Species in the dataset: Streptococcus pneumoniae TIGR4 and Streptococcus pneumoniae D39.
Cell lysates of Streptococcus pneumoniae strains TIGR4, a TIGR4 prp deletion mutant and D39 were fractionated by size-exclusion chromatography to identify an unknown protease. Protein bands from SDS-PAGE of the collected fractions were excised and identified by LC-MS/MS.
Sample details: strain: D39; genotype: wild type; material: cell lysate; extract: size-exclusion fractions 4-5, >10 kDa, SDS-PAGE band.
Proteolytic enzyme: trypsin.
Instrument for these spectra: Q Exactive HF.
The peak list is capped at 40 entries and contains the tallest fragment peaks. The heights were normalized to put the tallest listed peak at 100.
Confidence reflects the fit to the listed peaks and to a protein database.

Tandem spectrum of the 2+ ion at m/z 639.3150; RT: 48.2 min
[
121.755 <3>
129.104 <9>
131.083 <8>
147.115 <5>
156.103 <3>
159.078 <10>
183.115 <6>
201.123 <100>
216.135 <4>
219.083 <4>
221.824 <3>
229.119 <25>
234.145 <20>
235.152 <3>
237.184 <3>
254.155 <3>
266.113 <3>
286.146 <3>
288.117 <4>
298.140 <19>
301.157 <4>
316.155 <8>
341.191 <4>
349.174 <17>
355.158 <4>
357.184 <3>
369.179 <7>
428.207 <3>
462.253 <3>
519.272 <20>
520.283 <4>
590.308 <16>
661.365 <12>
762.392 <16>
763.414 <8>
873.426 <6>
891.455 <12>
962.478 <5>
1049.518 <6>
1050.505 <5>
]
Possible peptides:
1. DLSAETAAGIDSK - 0.99
Precursor error: +0.6 ppm | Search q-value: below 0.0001 | Measured neutral mass: 1276.615 Da
Peak assignments:
129.10,y1-H2O
131.08,int SA-CO
147.12,y1
159.08,int SA
201.12,a2
216.14,y2-H2O
229.12,b2
234.15,y2
288.12,int SAE
298.14,b3-H2O
316.16,b3
349.17,y3
369.18,b4-H2O
462.25,y4
519.27,y5
590.31,y6
762.39,y8
873.43,y9-H2O
891.46,y9
962.48,y10
1049.52,y11